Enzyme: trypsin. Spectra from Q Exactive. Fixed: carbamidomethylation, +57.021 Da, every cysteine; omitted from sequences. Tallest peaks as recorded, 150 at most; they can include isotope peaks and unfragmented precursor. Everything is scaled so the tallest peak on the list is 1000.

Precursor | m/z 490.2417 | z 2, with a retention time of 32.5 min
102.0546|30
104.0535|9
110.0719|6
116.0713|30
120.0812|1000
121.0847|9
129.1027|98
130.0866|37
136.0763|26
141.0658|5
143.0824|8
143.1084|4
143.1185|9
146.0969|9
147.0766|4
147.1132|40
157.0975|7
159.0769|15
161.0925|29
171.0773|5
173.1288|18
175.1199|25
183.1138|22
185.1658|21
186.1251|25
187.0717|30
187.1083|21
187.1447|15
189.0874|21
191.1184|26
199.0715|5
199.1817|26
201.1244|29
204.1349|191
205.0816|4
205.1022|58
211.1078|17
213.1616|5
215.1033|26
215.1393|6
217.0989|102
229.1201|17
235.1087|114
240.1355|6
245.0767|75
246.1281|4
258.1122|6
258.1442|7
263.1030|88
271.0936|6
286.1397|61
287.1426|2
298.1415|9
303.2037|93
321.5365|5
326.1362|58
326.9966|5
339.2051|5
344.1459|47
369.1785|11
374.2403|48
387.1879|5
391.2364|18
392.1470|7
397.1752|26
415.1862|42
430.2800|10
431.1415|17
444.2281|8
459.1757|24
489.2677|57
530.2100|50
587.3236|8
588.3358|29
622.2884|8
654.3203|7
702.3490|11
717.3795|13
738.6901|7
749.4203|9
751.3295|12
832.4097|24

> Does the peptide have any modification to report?
Modifications to report: none.

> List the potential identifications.
FDEVDAVGK, probability 99%

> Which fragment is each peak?
* 102.05 = immonium E
* 120.08 = immonium F
* 121.08 = immonium F 13C
* 129.10 = y1-H2O
* 130.09 = y1-NH3
* 147.11 = y1
* 157.10 = internal VG
* 159.08 = internal DA-CO
* 186.13 = y2-H2O
* 187.07 = internal DA
* 187.11 = y2-NH3
* 201.12 = internal EV-CO
* 204.13 = y2
* 211.11 = internal EV-H2O
* 215.10 = internal VD
* 229.12 = internal EV
* 235.11 = a2
* 245.08 = internal DE
* 263.10 = b2
* 286.14 = internal VDA
* 287.14 = internal VDA 13C
* 303.20 = y3
* 326.14 = internal DEV-H2O
* 344.15 = internal DEV
* 374.24 = y4
* 392.15 = b3
* 415.19 = internal EVDA
* 459.18 = internal DEVD
* 588.34 = y6
* 717.38 = y7
* 832.41 = y8

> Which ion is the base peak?
m/z 120.0812 is assigned as immonium F, that is, the immonium ion of phenylalanine.

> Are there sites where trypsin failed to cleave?
No, none.

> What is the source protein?
Pyruvate, phosphate dikinase (HMPREF9195_01616, A0AA87NSD1, Treponema medium), residues 264 to 272.